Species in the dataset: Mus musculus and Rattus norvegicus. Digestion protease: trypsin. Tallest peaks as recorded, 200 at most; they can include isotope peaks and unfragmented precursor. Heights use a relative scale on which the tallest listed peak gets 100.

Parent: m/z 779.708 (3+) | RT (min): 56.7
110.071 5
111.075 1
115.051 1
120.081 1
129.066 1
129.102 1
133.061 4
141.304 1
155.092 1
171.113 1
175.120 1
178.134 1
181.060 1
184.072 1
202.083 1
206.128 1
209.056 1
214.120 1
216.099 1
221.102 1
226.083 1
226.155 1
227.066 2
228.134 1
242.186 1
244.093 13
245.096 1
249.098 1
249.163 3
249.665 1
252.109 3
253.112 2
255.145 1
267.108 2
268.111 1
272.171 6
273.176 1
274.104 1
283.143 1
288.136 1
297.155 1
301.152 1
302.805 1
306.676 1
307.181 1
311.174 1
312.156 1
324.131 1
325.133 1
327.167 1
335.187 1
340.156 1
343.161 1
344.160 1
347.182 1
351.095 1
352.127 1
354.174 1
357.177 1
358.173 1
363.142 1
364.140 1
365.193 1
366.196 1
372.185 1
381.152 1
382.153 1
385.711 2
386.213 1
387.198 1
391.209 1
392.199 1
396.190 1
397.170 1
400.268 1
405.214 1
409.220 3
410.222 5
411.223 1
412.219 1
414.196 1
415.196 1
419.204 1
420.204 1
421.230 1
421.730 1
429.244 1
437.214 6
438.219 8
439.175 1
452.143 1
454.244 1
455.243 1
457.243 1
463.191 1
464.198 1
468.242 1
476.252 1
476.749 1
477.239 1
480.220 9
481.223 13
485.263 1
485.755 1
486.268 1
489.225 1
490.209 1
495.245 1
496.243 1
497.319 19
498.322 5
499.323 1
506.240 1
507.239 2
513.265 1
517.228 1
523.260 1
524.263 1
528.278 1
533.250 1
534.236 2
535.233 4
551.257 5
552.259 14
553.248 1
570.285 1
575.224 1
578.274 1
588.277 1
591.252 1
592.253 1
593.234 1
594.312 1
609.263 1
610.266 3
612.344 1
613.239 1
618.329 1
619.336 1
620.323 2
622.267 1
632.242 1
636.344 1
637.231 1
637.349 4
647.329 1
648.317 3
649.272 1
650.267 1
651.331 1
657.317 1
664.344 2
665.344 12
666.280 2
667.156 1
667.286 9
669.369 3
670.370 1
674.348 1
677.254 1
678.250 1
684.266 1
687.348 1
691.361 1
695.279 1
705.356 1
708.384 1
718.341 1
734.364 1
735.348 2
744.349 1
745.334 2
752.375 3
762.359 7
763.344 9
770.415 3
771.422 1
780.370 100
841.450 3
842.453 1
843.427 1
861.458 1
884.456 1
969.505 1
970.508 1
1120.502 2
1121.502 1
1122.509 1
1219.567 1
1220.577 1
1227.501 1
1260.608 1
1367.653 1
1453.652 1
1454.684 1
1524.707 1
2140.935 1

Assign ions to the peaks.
{"175.120": "y1 +R", "272.171": "y2 +P", "400.268": "y3 +K", "497.319": "y4 +P", "249.163": "y4²⁺", "612.344": "y5 +D", "306.676": "y5²⁺", "669.369": "y6 +G", "335.187": "y6²⁺", "770.415": "y7 +T", "385.711": "y7²⁺", "841.450": "y8 +A", "421.230": "y8²⁺", "969.505": "y9 +Q", "485.263": "y9²⁺", "1120.502": "y10 +C[+47.9847]", "1219.567": "y11 +V", "1524.707": "y14 +ASF", "244.093": "b2 +DQ", "357.177": "b3 +I", "414.196": "b4 +G", "513.265": "b5 +V", "657.317": "b7 +SG", "884.456": "b10 +GVA", "255.145": "y2-NH3", "412.219": "y8-H2O²⁺", "476.252": "y9-H2O²⁺", "476.749": "y9-NH3²⁺", "718.341": "y13-H2O²⁺", "226.083": "b2-H2O", "227.066": "b2-NH3", "396.190": "b4-H2O", "397.170": "b4-NH3", "216.099": "a2", "184.072": "int(SGG-H2O)", "202.083": "int(SGG)", "214.120": "int(GGV)", "228.134": "int(GVA)", "274.104": "int(TGD)", "301.152": "int(QAT)", "351.095": "int(C[+47.9847]QA)", "358.173": "int(QATG)", "405.214": "int(VASF)", "452.143": "int(C[+47.9847]QAT)", "120.081": "imm(F)", "245.096": "b2 M+1", "249.665": "y4²⁺ M+1", "273.176": "y2 M+1", "307.181": "y5²⁺ M+1", "386.213": "y7²⁺ M+1", "415.196": "b4 M+1", "421.730": "y8²⁺ M+1", "498.322": "y4 M+1", "499.323": "y4 M+2", "670.370": "y6 M+1", "771.422": "y7 M+1", "842.453": "y8 M+1", "970.508": "y9 M+1", "1121.502": "y10 M+1", "1122.509": "y10 M+2", "1220.577": "y11 M+1"}

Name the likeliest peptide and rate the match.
{"DQIGVSGGVASFVC[+47.9847]QATGDPKPR": "fairly confident, 90%"}

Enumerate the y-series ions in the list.
y1, y2, y3, y4, y5, y6, y7, y8, y9, y10, y11 and y14.

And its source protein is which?
Receptor-type tyrosine-protein phosphatase S (Ptprs, B0V2N1, Mus musculus), residues 41 to 63 (other genes whose proteins hold it: 4).

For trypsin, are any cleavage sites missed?
None were missed.